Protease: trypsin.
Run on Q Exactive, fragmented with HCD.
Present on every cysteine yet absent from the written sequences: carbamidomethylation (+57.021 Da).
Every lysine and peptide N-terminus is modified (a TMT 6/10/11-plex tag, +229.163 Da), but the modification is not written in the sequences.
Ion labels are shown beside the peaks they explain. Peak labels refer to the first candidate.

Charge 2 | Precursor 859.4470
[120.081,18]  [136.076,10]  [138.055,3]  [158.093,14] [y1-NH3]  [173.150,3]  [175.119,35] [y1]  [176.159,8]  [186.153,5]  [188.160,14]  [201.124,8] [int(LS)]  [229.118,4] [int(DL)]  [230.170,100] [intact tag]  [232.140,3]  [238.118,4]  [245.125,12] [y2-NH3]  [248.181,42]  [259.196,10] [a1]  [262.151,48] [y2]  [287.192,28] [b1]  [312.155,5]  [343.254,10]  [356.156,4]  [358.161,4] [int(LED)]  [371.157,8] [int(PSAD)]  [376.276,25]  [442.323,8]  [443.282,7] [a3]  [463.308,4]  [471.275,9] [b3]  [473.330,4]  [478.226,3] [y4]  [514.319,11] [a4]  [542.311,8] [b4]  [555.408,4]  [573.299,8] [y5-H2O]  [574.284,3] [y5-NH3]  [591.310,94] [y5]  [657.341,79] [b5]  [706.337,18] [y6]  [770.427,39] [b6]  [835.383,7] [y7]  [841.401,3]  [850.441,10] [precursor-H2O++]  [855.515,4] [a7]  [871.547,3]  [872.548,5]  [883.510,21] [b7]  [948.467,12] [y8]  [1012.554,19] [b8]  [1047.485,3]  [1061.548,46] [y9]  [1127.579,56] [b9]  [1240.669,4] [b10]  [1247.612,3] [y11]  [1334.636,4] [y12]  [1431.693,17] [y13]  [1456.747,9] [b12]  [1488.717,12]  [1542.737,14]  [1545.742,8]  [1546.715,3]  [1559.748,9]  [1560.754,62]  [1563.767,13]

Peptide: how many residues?
It contains 14 residues.

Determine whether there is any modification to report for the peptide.
The answer is no.

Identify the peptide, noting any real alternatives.
- GPSADLLEDLSESR (99%)

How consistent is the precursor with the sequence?
The theoretical value, m/z 859.4439, yields a relative error of +3.6 ppm.